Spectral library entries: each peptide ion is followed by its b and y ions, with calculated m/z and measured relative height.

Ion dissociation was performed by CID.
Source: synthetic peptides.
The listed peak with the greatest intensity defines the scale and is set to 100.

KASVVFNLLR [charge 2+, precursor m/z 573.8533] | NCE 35
1. 175.119,12% <y1>
2. 200.139,8% <b2>
3. 243.158,3% <b5++>
4. 287.171,10% <b3>
5. 288.203,11% <y2>
6. 331.703,2% <y5++>
7. 381.237,2% <y6++>
8. 386.240,12% <b4>
9. 401.287,6% <y3>
10. 430.255,3% <b8++>
11. 430.771,3% <y7++>
12. 474.287,4% <y8++>
13. 485.308,19% <b5>
14. 509.806,7% <y9++>
15. 515.330,19% <y4>
16. 632.377,9% <b6>
17. 662.398,77% <y5>
18. 746.420,6% <b7>
19. 761.467,95% <y6>
20. 859.504,9% <b8>
21. 860.535,28% <y7>
22. 947.567,100% <y8>
23. 972.588,15% <b9>
24. 1018.604,97% <y9>

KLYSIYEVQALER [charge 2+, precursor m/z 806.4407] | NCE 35
1. 242.186,2% <b2>
2. 304.162,2% <y2>
3. 358.208,1% <y6++>
4. 405.250,6% <b3>
5. 417.246,4% <y3>
6. 449.239,1% <b7++>
7. 488.283,12% <y4>
8. 492.282,4% <b4>
9. 504.261,1% <y8++>
10. 560.803,1% <y9++>
11. 598.322,2% <b10++>
12. 604.320,1% <y10++>
13. 605.366,24% <b5>
14. 616.341,17% <y5>
15. 715.410,26% <y6>
16. 719.385,1% <b12++>
17. 742.393,2% <y12++>
18. 768.429,10% <b6>
19. 844.452,30% <y7>
20. 897.472,10% <b7>
21. 996.540,11% <b8>
22. 1007.516,100% <y8>
23. 1120.600,20% <y9>
24. 1124.599,6% <b9>
25. 1195.636,5% <b10>
26. 1207.632,31% <y10>
27. 1308.720,4% <b11>
28. 1370.695,36% <y11>
29. 1437.762,4% <b12>
30. 1483.779,14% <y12>

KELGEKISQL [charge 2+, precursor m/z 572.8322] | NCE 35
1. 258.145,15% <b2>
2. 260.160,8% <y2>
3. 279.150,1% <b5++>
4. 294.689,1% <y5++>
5. 343.198,3% <b6++>
6. 347.193,15% <y3>
7. 359.211,1% <y6++>
8. 371.229,29% <b3>
9. 399.740,3% <b7++>
10. 428.250,38% <b4>
11. 443.256,9% <b8++>
12. 444.263,3% <y8++>
13. 460.277,9% <y4>
14. 507.285,61% <b9++>
15. 557.293,49% <b5>
16. 588.372,27% <y5>
17. 685.388,25% <b6>
18. 717.414,10% <y6>
19. 774.436,64% <y7>
20. 798.472,49% <b7>
21. 885.504,33% <b8>
22. 887.520,100% <y8>
23. 1013.563,5% <b9>
24. 1016.562,74% <y9>

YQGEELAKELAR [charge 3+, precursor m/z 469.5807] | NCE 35
1. 175.119,2% <y1>
2. 180.124,1% <y3++>
3. 246.156,1% <y2>
4. 292.129,19% <b2>
5. 308.692,1% <y5++>
6. 344.211,1% <y6++>
7. 349.151,1% <b3>
8. 359.240,1% <y3>
9. 400.753,3% <y7++>
10. 460.230,5% <b8++>
11. 465.274,1% <y8++>
12. 478.193,1% <b4>
13. 488.283,3% <y4>
14. 524.751,1% <b9++>
15. 529.796,2% <y9++>
16. 558.306,100% <y10++>
17. 581.293,1% <b10++>
18. 607.236,1% <b5>
19. 616.378,1% <y5>
20. 622.336,9% <y11++>
21. 687.415,1% <y6>
22. 720.320,1% <b6>
23. 791.357,1% <b7>
24. 800.499,1% <y7>
25. 919.452,1% <b8>
26. 929.541,1% <y8>

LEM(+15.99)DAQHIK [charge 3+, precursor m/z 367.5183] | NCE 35
1. 130.602,1% <y2++>
2. 147.113,6% <y1>
3. 199.132,4% <y3++>
4. 243.134,28% <b2>
5. 260.197,7% <y2>
6. 263.161,6% <y4++>
7. 298.679,49% <y5++>
8. 390.169,2% <b3>
9. 397.256,25% <y3>
10. 421.179,18% <b7++>
11. 429.711,100% <y7++>
12. 477.721,5% <b8++>
13. 494.232,54% <y8++>
14. 505.196,21% <b4>
15. 525.314,6% <y4>
16. 576.233,2% <b5>
17. 596.352,4% <y5>
18. 704.292,1% <b6>
19. 711.378,4% <y6>
20. 841.351,2% <b7>

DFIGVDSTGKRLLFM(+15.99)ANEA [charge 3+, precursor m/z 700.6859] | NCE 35
1. 219.098,1% <y2>
2. 263.103,19% <b2>
3. 333.140,1% <y3>
4. 376.187,12% <b3>
5. 404.178,1% <y4>
6. 433.208,3% <b4>
7. 532.277,5% <b5>
8. 551.213,4% <y5>
9. 604.826,1% <y10++>
10. 633.337,2% <y11++>
11. 645.346,6% <b12++>
12. 647.304,4% <b6>
13. 727.377,3% <y13++>
14. 734.336,1% <b7>
15. 775.422,9% <b14++>
16. 784.891,20% <y14++>
17. 811.365,3% <y7>
18. 834.425,9% <y15++>
19. 835.383,4% <b8>
20. 848.940,12% <b15++>
21. 862.935,100% <y16++>
22. 884.459,17% <b16++>
23. 892.405,1% <b9>
24. 919.477,67% <y17++>
25. 924.450,1% <y8>
26. 941.480,37% <b17++>
27. 993.012,1% <y18++>
28. 1006.001,39% <b18++>
29. 1020.500,1% <b10>
30. 1080.551,1% <y9>
31. 1176.601,1% <b11>
32. 1208.646,1% <y10>
33. 1265.667,1% <y11>
34. 1289.685,1% <b12>
35. 1667.842,1% <y15>

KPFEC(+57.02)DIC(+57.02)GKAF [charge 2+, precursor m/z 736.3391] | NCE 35
1. 226.155,4% <b2>
2. 237.123,2% <y2>
3. 348.181,1% <y6++>
4. 365.218,2% <y3>
5. 373.223,2% <b3>
6. 389.165,1% <b6++>
7. 422.240,6% <y4>
8. 445.707,1% <b7++>
9. 502.266,5% <b4>
10. 550.231,1% <y9++>
11. 554.234,1% <b9++>
12. 582.270,10% <y5>
13. 618.281,36% <b10++>
14. 623.765,2% <y10++>
15. 653.800,100% <b11++>
16. 662.297,9% <b5>
17. 672.292,24% <y11++>
18. 695.354,16% <y6>
19. 777.324,20% <b6>
20. 810.381,2% <y7>
21. 890.408,34% <b7>
22. 970.412,6% <y8>
23. 1050.438,39% <b8>
24. 1099.455,9% <y9>
25. 1107.460,32% <b9>
26. 1235.555,8% <b10>
27. 1246.523,12% <y10>
28. 1306.592,1% <b11>
29. 1343.576,10% <y11>

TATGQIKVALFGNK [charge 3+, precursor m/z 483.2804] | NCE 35
1. 147.113,1% <y1>
2. 173.092,6% <b2>
3. 233.126,1% <y4++>
4. 261.156,1% <y2>
5. 274.140,1% <b3>
6. 289.668,1% <y5++>
7. 318.177,3% <y3>
8. 325.187,1% <y6++>
9. 350.703,1% <b7++>
10. 374.721,1% <y7++>
11. 400.237,1% <b8++>
12. 435.756,2% <b9++>
13. 438.769,1% <y8++>
14. 459.220,1% <b5>
15. 465.246,12% <y4>
16. 492.298,1% <b10++>
17. 495.311,1% <y9++>
18. 559.340,1% <y10++>
19. 565.832,1% <b11++>
20. 572.304,1% <b6>
21. 578.330,5% <y5>
22. 587.851,8% <y11++>
23. 594.343,1% <b12++>
24. 638.375,100% <y12++>
25. 649.367,3% <y6>
26. 651.364,2% <b13++>
27. 673.893,4% <y13++>
28. 700.399,1% <b7>
29. 748.435,2% <y7>
30. 799.467,1% <b8>
31. 870.504,1% <b9>
32. 876.530,1% <y8>
33. 983.588,1% <b10>
34. 1117.673,1% <y10>

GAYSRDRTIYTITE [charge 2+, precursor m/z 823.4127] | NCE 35
1. 249.108,6% <y2>
2. 292.129,1% <b3>
3. 362.192,1% <y3>
4. 379.161,1% <b4>
5. 403.699,3% <b7++>
6. 454.223,4% <b8++>
7. 463.240,2% <y4>
8. 510.765,6% <b9++>
9. 535.262,11% <b5>
10. 556.285,3% <y9++>
11. 592.296,12% <b10++>
12. 634.336,17% <y10++>
13. 642.820,28% <b11++>
14. 650.289,93% <b6>
15. 677.852,17% <y11++>
16. 699.362,20% <b12++>
17. 739.387,2% <y6>
18. 749.886,41% <b13++>
19. 759.383,100% <y12++>
20. 794.902,2% <y13++>
21. 806.390,18% <b7>
22. 840.435,1% <y7>
23. 907.438,2% <b8>
24. 996.536,86% <y8>
25. 1020.522,4% <b9>
26. 1111.563,13% <y9>
27. 1183.585,1% <b10>
28. 1267.664,14% <y10>
29. 1284.633,2% <b11>
30. 1354.696,1% <y11>
31. 1397.717,1% <b12>

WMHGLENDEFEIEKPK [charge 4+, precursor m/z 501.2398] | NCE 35
1. 147.113,1% <y1>
2. 205.467,1% <y5+++>
3. 228.097,2% <b3++>
4. 244.166,23% <y2>
5. 251.155,1% <y4++>
6. 256.607,2% <b4++>
7. 297.504,3% <y7+++>
8. 307.697,24% <y5++>
9. 313.149,8% <b5++>
10. 318.127,2% <b2>
11. 340.518,2% <y8+++>
12. 372.219,33% <y6++>
13. 372.261,33% <y3>
14. 377.671,15% <b6++>
15. 378.861,7% <y9+++>
16. 416.875,19% <y10+++>
17. 434.692,11% <b7++>
18. 445.753,90% <y7++>
19. 455.186,9% <b3>
20. 459.889,6% <y11+++>
21. 510.274,16% <y8++>
22. 512.207,2% <b4>
23. 516.591,9% <y13+++>
24. 556.727,33% <b9++>
25. 562.277,13% <y14+++>
26. 567.787,62% <y9++>
27. 614.387,61% <y5>
28. 619.282,30% <b15+++>
29. 624.809,100% <y10++>
30. 625.292,60% <b5>
31. 630.261,32% <b10++>
32. 689.330,54% <y11++>
33. 694.782,23% <b11++>
34. 743.430,26% <y6>
35. 745.872,6% <y12++>
36. 751.324,3% <b12++>
37. 754.334,8% <b6>
38. 774.383,16% <y13++>
39. 815.846,3% <b13++>
40. 842.912,2% <y14++>
41. 868.377,2% <b7>
42. 879.893,1% <b14++>
43. 890.498,6% <y7>
44. 908.433,1% <y15++>
45. 928.420,1% <b15++>
46. 983.404,1% <b8>
47. 1019.541,1% <y8>
48. 1112.447,2% <b9>
49. 1134.568,1% <y9>
50. 1259.515,1% <b10>
51. 1388.558,1% <b11>

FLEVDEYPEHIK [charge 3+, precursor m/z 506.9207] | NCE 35
1. 147.113,1% <y1>
2. 199.132,3% <y3++>
3. 260.197,3% <y2>
4. 261.160,12% <b2>
5. 312.179,8% <y5++>
6. 390.202,4% <b3>
7. 393.711,8% <y6++>
8. 397.256,4% <y3>
9. 458.232,7% <y7++>
10. 489.271,17% <b4>
11. 515.746,2% <y8++>
12. 526.298,5% <y4>
13. 565.280,10% <y9++>
14. 604.298,2% <b5>
15. 623.351,21% <y5>
16. 629.801,100% <y10++>
17. 630.283,100% <b10++>
18. 686.343,14% <y11++>
19. 686.825,14% <b11++>
20. 733.340,8% <b6>
21. 786.414,4% <y6>
22. 896.404,1% <b7>
23. 915.457,1% <y7>
24. 1030.484,1% <y8>
25. 1129.552,1% <y9>
26. 1259.558,1% <b10>

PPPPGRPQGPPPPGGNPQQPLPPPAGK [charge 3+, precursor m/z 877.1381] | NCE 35
1. 275.171,1% <y3>
2. 340.211,1% <y7++>
3. 372.224,5% <y4>
4. 389.218,1% <b4>
5. 414.230,1% <b8++>
6. 442.741,4% <b9++>
7. 446.240,1% <b5>
8. 469.277,12% <y5>
9. 491.267,2% <b10++>
10. 539.793,2% <b11++>
11. 565.322,11% <y11++>
12. 566.330,67% <y6>
13. 602.341,3% <b6>
14. 622.343,1% <y12++>
15. 636.846,1% <b13++>
16. 650.854,1% <y13++>
17. 665.357,1% <b14++>
18. 679.365,2% <y14++>
19. 679.414,2% <y7>
20. 693.867,1% <b15++>
21. 699.394,1% <b7>
22. 727.891,4% <y15++>
23. 750.889,19% <b16++>
24. 776.418,32% <y16++>
25. 776.466,32% <y8>
26. 799.415,1% <b17++>
27. 824.944,6% <y17++>
28. 827.452,3% <b8>
29. 863.445,6% <b18++>
30. 884.474,4% <b9>
31. 904.525,3% <y9>
32. 927.474,30% <b19++>
33. 976.000,5% <b20++>
34. 981.526,3% <b10>
35. 1032.584,100% <y10>
36. 1078.579,1% <b11>
37. 1081.069,7% <b22++>
38. 1092.587,1% <y22++>
39. 1129.595,17% <b23++>
40. 1129.636,17% <y11>
41. 1175.632,1% <b12>
42. 1178.121,1% <b24++>
43. 1243.679,1% <y12>
44. 1300.701,2% <y13>
45. 1329.706,1% <b14>
46. 1357.722,2% <y14>
47. 1386.728,2% <b15>
48. 1454.775,5% <y15>
49. 1500.771,4% <b16>
50. 1551.828,3% <y16>
51. 1597.823,1% <b17>
52. 1648.881,1% <y17>
53. 1725.882,1% <b18>
54. 1745.933,1% <y18>
55. 1802.955,1% <y19>

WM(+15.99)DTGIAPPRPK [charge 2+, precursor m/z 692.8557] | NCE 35
1. 244.166,1% <y2>
2. 333.208,1% <y6++>
3. 334.122,5% <b2>
4. 400.267,1% <y3>
5. 418.261,1% <y8++>
6. 449.149,9% <b3>
7. 468.785,1% <y9++>
8. 497.319,6% <y4>
9. 526.298,3% <y10++>
10. 550.197,2% <b4>
11. 571.277,1% <b10++>
12. 594.372,100% <y5>
13. 599.816,3% <y11++>
14. 607.218,2% <b5>
15. 619.803,2% <b11++>
16. 665.409,44% <y6>
17. 720.302,8% <b6>
18. 778.493,4% <y7>
19. 791.339,21% <b7>
20. 835.515,10% <y8>
21. 888.392,2% <b8>
22. 936.562,19% <y9>
23. 985.445,1% <b9>
24. 1051.589,15% <y10>
25. 1141.546,5% <b10>
26. 1198.625,1% <y11>
27. 1238.599,1% <b11>

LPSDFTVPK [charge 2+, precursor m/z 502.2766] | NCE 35
1. 147.113,1% <y1>
2. 211.144,6% <b2>
3. 244.166,8% <y2>
4. 296.179,1% <y5++>
5. 298.176,1% <b3>
6. 343.234,1% <y3>
7. 353.692,1% <y6++>
8. 397.208,1% <y7++>
9. 413.203,2% <b4>
10. 444.282,2% <y4>
11. 445.735,100% <y8++>
12. 560.271,1% <b5>
13. 591.350,4% <y5>
14. 661.319,1% <b6>
15. 706.377,3% <y6>
16. 760.388,5% <b7>
17. 793.409,23% <y7>
18. 857.440,1% <b8>
19. 890.462,9% <y8>